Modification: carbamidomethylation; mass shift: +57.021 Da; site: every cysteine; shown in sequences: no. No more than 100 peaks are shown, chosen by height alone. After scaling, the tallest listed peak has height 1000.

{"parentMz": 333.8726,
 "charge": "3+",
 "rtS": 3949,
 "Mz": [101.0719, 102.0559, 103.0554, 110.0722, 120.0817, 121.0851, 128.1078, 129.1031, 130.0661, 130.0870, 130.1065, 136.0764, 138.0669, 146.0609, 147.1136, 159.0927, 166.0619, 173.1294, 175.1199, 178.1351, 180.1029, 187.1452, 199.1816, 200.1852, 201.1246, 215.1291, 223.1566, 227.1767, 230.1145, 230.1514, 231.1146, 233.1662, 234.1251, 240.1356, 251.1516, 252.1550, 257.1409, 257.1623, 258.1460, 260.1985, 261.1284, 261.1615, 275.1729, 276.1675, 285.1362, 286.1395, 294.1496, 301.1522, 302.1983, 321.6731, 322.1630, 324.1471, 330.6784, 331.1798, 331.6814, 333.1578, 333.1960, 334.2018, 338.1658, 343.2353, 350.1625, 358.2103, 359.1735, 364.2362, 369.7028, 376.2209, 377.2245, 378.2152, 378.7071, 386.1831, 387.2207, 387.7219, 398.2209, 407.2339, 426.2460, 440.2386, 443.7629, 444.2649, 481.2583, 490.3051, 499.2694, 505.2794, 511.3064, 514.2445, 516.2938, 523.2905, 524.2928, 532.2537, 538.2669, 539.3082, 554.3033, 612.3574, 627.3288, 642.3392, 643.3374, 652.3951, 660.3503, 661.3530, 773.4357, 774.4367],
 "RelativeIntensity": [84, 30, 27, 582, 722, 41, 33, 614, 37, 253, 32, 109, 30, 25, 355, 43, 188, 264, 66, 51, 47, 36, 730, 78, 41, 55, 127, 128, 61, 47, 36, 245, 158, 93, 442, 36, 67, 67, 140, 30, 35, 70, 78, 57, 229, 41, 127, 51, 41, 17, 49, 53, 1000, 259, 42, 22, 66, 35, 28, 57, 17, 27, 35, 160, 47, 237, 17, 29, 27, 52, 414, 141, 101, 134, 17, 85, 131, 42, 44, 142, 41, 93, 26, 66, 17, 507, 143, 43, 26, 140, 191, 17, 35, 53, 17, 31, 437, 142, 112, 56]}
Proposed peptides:
1. LILHFTQK - almost certain
PTMs: none
Calculated mass: 998.5913 Da
Precursor mass error: +4.7 ppm
Protein's organism: Homo sapiens
Matched peaks: y1 = 147.1136 | y2 = 275.1729 | y3 = 376.2209 | y4 = 523.2905 | y5 = 660.3503 | y5^2 = 330.6784 | y6 = 773.4357 | y6^2 = 387.2207 | y7^2 = 443.7629 | b2 = 227.1767 | y1-18 = 129.1031 | y1-17 = 130.0870 | y2-18 = 257.1623 | y2-17 = 258.1460 | y3-18 = 358.2103 | y3-17^2 = 180.1029 | y4-18 = 505.2794 | y5-18 = 642.3392 | y5-18^2 = 321.6731 | y5-17^2 = 322.1630 | y6-18^2 = 378.2152 | y6-17^2 = 378.7071 | a2 = 199.1816 | int. LH-28 = 223.1566 | int. TQ = 230.1145 | int. LH = 251.1516 | int. HF-28 = 257.1409 | int. HF = 285.1362 | int. ILH = 364.2362 | int. HFT = 386.1831 | int. LHF = 398.2209 | int. LHFT = 499.2694 | int. ILHF = 511.3064 | int. HFTQ = 514.2445 | imm(Q) = 101.0719 | imm(H) = 110.0722 | imm(F) = 120.0817 | imm(F) M+1 = 121.0851 | y1-18 M+1 = 130.1065 | a2 M+1 = 200.1852 | int. LH M+1 = 252.1550 | int. HF M+1 = 286.1395 | y5^2 M+1 = 331.1798 | y5^2 M+2 = 331.6814 | y3 M+1 = 377.2245 | y6^2 M+1 = 387.7219 | y7^2 M+1 = 444.2649 | y4 M+1 = 524.2928 | y5-18 M+1 = 643.3374 | y5 M+1 = 661.3530 | y6 M+1 = 774.4367

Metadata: The material is from Homo sapiens. Recorded for this sample: material: saliva; clinical group: healthy; fraction: 5. Peptides were produced with trypsin as the protease. Fragmentation was done with HCD.